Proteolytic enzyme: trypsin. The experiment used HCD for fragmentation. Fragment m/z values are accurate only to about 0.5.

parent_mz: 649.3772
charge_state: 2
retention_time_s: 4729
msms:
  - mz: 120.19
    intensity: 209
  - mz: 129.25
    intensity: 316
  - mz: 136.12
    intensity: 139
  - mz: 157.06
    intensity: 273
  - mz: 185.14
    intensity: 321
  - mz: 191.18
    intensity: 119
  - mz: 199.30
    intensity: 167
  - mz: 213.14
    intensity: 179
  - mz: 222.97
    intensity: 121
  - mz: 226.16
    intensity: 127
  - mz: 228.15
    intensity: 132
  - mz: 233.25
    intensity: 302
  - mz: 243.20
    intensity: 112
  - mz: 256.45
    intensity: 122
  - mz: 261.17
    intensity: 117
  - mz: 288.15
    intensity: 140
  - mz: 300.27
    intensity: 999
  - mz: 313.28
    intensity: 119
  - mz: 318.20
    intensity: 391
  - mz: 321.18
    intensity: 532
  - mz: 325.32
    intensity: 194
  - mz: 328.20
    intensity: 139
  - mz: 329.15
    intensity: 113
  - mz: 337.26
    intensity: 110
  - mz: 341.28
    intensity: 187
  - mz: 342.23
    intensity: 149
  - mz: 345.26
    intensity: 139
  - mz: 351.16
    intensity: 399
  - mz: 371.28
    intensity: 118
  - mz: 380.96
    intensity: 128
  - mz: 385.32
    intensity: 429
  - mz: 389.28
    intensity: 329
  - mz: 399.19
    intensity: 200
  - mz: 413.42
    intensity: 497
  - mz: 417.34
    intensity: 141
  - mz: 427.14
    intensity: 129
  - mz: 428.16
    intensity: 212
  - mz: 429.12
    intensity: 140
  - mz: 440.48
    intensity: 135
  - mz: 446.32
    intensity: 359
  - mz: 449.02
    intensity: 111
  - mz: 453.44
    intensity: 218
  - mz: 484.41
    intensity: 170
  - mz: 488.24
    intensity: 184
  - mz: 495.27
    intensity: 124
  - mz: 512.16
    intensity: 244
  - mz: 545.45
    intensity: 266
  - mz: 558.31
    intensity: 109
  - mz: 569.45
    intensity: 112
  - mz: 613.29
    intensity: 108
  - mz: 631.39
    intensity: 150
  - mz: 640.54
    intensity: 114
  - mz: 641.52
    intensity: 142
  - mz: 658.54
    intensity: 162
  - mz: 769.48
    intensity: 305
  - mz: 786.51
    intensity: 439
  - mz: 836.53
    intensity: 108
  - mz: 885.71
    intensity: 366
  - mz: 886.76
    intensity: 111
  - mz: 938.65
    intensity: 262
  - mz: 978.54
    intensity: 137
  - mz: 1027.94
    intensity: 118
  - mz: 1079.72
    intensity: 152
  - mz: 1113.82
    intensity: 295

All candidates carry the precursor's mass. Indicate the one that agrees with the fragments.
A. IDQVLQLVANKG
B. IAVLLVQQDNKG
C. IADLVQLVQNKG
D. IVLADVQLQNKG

C fits best.

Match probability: 99%
Fragment assignments:
b3 300.27
b4 413.42
y7 786.51
a4 385.32
y3 318.20
y8 885.71
y4 446.32
b2 185.14
y10 1113.82
y5 545.45
b5 512.16
a5 484.41
y6 658.54
y8 13C 886.76